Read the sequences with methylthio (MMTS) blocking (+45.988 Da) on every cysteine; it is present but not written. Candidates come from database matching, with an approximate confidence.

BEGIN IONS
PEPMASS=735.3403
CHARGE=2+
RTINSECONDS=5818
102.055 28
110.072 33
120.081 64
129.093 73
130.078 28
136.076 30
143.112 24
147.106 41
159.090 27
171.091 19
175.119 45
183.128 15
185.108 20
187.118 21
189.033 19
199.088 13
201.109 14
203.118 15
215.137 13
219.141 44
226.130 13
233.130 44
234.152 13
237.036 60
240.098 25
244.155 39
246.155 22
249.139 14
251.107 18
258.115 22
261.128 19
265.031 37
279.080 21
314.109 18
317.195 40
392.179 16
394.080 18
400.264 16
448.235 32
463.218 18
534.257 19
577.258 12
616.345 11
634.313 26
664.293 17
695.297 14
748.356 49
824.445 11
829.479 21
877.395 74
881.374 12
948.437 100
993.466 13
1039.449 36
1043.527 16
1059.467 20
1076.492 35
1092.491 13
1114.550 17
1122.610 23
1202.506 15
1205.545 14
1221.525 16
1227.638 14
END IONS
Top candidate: AVPYSAWDFNDGK
Confidence: favoured
Alternatives: n/a
Measured neutral mass: 1468.666 Da
Interpreted peaks:
120.081	immonium F
136.076	immonium Y
159.090	immonium W
695.297	y6
881.374	y7
1039.449	y9
1202.506	y10

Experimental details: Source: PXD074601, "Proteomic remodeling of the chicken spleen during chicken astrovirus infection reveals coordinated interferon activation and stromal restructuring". The biological source of the sample is Gallus gallus. Recorded for this sample: strain: specific-pathogen-free White Leghorn; material: spleen; time: 4 days post-infection. enzyme=trypsin. Data acquired on Q Exactive.